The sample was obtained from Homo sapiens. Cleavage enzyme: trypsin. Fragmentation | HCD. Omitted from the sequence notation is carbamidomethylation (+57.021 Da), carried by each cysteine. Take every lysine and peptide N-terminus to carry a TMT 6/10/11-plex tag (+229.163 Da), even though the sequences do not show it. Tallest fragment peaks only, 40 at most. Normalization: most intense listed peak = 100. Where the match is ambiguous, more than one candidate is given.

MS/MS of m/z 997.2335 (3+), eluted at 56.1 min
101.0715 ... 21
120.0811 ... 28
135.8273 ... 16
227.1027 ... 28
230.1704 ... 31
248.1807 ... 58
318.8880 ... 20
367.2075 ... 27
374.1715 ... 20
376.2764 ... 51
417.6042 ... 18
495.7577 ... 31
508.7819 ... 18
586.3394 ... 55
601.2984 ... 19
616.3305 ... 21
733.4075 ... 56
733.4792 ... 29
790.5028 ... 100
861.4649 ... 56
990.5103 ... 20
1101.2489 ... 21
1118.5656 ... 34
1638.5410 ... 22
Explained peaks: [(376.2764, "y(1)"), (733.4792, "y(4)"), (790.5028, "y(5)"), (586.3394, "b(3)"), (733.4075, "b(4)"), (861.4649, "b(5)"), (990.5103, "b(6)"), (1118.5656, "b(7)"), (227.1027, "int(PE)"), (374.1715, "int(PEF)"), (601.2984, "int(PEFLN)"), (101.0715, "Imm-Q"), (120.0811, "Imm-F"), (230.1704, "whole tag")]
Likeliest peptide: QDIFQEQLAAIPEFLNIGPLFK [90%]
Modified residues: only the fixed ones; Elemental formula: C136[13C]8H223N29[15N]2O37; Mass error: +1.9 ppm; Matched intensity: 68%; Bond coverage: 8 of 21; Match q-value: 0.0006; Protein: Coatomer subunit gamma-2 (COPG2, Q9UBF2); Protein's organism: Homo sapiens; Measured neutral mass: 2988.679 Da